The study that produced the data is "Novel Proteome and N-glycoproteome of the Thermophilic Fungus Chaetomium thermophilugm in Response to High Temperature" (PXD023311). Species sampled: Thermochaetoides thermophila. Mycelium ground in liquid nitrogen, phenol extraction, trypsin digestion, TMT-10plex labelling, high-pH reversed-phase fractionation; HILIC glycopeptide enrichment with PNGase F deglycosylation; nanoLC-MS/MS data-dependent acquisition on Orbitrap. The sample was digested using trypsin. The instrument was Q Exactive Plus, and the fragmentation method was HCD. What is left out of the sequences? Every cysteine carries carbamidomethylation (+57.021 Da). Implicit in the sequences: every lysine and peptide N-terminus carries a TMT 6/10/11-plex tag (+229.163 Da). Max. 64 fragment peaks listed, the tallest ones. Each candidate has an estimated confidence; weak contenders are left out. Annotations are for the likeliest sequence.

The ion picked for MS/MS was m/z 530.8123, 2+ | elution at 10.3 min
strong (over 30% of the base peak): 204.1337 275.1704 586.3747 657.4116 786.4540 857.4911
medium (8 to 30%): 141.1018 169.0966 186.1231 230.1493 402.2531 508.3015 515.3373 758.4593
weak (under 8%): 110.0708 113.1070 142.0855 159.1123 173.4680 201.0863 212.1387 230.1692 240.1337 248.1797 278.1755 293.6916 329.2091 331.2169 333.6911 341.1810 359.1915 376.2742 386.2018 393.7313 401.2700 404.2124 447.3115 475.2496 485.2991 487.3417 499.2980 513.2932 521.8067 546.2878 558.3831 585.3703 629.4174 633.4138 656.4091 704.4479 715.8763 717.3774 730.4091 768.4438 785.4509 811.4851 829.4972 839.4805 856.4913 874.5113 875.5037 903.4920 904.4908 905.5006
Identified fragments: 331.22 is y2+ +RR, 402.25 is y3+ +A, 515.34 is y4+ +I, 586.37 is y5+ +A, 293.69 is y5++, 475.25 is b2+ +NM, 546.29 is b3+ +A, 730.41 is b5+ +IA, 521.81 is p-H2O++, 230.17 is tag ion
Top candidate: NMAIARR, leaning